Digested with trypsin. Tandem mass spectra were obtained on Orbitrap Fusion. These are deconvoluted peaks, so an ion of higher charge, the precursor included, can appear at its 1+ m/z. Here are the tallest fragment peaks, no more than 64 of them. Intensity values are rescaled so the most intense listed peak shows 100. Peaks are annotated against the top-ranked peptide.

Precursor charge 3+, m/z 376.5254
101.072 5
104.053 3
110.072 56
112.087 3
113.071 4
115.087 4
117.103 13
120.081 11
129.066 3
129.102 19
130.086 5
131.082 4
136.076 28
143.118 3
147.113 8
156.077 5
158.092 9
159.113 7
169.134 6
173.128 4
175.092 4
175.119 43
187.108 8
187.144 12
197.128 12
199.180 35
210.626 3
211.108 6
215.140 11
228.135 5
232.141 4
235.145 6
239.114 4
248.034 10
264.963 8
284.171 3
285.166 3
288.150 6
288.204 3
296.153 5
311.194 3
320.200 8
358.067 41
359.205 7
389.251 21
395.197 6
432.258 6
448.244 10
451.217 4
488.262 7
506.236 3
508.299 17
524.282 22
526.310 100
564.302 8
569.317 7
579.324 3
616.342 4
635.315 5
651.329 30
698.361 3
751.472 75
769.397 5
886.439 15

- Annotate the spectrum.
  101.072: imm(Q)
104.053: imm(M)
110.072: imm(H)
112.087: imm(R-NH3)
158.092: y1-NH3
175.119: y1
211.108: b2-NH3
228.135: b2
285.166: y5 2+
288.204: y2
432.258: y4
506.236: y9-NH3 2+
569.317: y5
698.361: y6
769.397: y7

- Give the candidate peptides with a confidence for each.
  - VQMAEHSGLR | secure